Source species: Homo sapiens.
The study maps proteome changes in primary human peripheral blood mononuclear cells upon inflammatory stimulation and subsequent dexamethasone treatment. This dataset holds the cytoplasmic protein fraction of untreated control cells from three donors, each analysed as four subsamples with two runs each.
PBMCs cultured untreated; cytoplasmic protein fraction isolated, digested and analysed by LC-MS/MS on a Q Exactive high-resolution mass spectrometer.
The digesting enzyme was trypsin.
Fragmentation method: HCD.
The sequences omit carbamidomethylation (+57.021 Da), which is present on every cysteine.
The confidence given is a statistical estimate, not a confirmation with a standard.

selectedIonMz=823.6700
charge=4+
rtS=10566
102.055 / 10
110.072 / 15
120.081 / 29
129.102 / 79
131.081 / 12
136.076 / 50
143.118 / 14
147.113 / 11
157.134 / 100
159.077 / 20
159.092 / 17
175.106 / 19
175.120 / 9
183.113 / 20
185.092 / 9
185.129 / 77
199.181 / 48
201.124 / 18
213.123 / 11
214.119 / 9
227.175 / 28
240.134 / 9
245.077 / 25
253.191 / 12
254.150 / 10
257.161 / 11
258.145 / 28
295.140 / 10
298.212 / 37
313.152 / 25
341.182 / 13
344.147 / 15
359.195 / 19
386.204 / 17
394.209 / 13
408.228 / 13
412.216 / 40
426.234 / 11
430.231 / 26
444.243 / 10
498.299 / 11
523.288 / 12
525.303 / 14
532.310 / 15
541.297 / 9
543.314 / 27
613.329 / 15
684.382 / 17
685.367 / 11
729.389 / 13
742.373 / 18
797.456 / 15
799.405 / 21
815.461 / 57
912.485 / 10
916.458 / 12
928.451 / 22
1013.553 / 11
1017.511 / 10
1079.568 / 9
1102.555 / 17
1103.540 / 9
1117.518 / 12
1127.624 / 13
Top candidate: AILILDNDGDRLFAKYYDDTYPSVKEQK with an M+1 precursor
P(correct): 0.50
Close rivals: AILILDN(+0.98)DGDRLFAKYYDDTYPSVKEQK 0.10
The 1 Da shift has two readings: isotope or deamidation.
Precursor neutral mass: 3290.651 Da (M+1 peak)
Peaks accounted for, assuming the first: 102.06 is Imm-E, 120.08 is Imm-F, 129.10 is y1-H2O, 136.08 is Imm-Y, 147.11 is y1, 157.13 is a2, 185.13 is b2, 257.16 is y2-H2O, 258.15 is y2-NH3, 298.21 is b3, 386.20 is y3-H2O, 444.24 is SVKE internal, 532.31 is y4, 541.30 is PSVKE internal, 797.46 is y7-H2O, 815.46 is y7, 1079.57 is y9